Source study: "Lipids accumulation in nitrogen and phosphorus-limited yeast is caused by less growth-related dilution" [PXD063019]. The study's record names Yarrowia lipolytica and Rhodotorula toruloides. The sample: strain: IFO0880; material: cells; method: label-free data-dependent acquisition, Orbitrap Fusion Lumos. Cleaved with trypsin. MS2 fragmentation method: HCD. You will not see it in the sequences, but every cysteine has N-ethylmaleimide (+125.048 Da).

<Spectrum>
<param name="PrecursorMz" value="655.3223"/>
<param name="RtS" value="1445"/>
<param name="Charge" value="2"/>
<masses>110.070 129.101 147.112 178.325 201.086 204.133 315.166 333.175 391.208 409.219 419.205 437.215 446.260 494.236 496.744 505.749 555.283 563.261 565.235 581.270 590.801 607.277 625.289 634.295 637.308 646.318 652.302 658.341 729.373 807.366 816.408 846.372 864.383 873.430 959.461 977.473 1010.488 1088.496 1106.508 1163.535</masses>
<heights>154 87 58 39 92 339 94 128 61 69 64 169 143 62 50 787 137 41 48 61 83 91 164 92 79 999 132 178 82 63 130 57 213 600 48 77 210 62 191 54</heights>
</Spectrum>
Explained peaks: 110.070 imm(H); 129.101 y1-H2O+; 147.112 y1+; 201.086 b2+; 204.133 y2+; 315.166 y3-H2O+; 333.175 y3+; 409.219 a4+; 419.205 b4-H2O+; 437.215 b4+; 446.260 y4+; 494.236 b5+; 496.744 y10-H2O++; 505.749 y10++; 555.283 y11++; 563.261 b6-H2O+; 581.270 b6+; 590.801 y12++; 634.295 b7-H2O+; 646.318 p-H2O++; 652.302 b7+; 658.341 y6+; 729.373 y7+; 816.408 y8+; 846.372 b9-H2O+; 864.383 b9+; 873.430 y9+; 959.461 b10-H2O+; 977.473 b10+; 1010.488 y10+; 1088.496 b11-H2O+; 1106.508 b11+; 1163.535 b12+
Top hit: EAVHGSAPDIEGK
Confidence in the match: secure, 99%
PTMs: none
Explained intensity: 91%
Backbone bonds with an ion: 11 of 12
Cleavage: one end was not made by the enzyme